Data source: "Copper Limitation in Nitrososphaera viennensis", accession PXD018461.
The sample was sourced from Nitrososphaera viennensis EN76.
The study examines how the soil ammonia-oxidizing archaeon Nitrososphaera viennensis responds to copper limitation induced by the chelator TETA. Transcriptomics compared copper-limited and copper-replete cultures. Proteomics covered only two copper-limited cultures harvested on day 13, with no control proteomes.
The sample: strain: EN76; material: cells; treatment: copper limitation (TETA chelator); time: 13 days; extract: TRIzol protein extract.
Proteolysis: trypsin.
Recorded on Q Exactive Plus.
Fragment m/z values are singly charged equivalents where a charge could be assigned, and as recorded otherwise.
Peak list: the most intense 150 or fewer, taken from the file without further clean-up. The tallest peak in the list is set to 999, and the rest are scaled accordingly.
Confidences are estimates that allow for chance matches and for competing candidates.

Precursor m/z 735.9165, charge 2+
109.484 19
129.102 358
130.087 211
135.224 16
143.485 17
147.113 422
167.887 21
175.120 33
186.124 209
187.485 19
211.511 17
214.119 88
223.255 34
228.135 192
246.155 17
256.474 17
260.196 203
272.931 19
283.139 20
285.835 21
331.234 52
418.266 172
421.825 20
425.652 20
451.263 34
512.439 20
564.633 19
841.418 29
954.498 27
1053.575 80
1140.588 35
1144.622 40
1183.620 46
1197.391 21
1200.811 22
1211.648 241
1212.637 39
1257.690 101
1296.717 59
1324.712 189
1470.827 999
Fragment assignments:
129.102 → y1-H2O
130.087 → y1-NH3
147.113 → y1
186.124 → int VN-CO
214.119 → int VN
228.135 → b3
260.196 → y2
331.234 → y3
418.266 → y4
841.418 → b8
954.498 → b9
1053.575 → b10
1140.588 → b11
1144.622 → y10
1211.648 → b12
1324.712 → b13
1470.827 → precursor
Peptide: GAVVNERDLVSALK
Certainty: almost certain, 99%
Chemical formula: C63H111N19O21
Explained intensity: 84%
Protein: Glyoxylate reductase (gyaR, A0A060HI62)
Neutral mass: 1469.818 Da
Residues whose order the peaks leave open: G1-V3, N5-D8